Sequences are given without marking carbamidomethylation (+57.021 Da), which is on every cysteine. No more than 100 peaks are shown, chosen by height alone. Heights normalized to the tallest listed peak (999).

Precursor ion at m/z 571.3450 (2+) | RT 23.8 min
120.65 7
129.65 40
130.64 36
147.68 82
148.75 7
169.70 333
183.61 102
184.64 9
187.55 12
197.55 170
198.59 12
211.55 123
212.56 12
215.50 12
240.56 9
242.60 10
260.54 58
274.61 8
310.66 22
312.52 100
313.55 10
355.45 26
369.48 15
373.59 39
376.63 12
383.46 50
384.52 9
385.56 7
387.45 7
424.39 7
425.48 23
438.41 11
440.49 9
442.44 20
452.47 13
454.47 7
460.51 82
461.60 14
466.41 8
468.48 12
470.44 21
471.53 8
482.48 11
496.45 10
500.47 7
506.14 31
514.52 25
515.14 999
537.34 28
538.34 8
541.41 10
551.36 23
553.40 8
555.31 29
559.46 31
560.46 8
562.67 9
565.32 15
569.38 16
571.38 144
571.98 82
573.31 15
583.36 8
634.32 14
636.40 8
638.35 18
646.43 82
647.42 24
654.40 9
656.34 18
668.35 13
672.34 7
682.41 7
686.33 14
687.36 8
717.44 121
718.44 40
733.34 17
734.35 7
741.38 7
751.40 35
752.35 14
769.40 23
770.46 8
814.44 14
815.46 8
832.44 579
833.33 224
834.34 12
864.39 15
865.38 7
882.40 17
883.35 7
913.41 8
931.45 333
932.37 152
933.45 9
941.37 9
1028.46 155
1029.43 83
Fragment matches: 355.45 y3-H2O; 425.48 b4; 460.51 y4; 461.60 y4 isotope; 515.14 y10++; 555.31 a6; 559.46 y5; 560.46 y5 isotope; 646.43 y6; 647.42 y6 isotope; 717.44 y7; 718.44 y7 isotope; 751.40 b8-H2O; 752.35 b8-H2O isotope; 769.40 b8; 770.46 b8 isotope; 832.44 y8; 833.33 y8 isotope; 931.45 y9; 932.37 y9 isotope; 1028.46 y10; 1029.43 y10 isotope
Likeliest peptide: IPVDASVSLLK
Match confidence: 99%
Alternative assignments: none close
Explained intensity: 59% | Bond coverage: 8 of 10 | Source protein: Integrator complex subunit 11 (IntS11, Q9VAH9) | Protein positions: 452-462 | Residues whose order the peaks leave open: L9-K11

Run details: The study's record names Drosophila melanogaster and Homo sapiens. Conditions of this sample: strain: S2. Protease: trypsin. The instrument was Orbitrap Fusion. Fragment masses are of low resolution, good to about 0.5 m/z.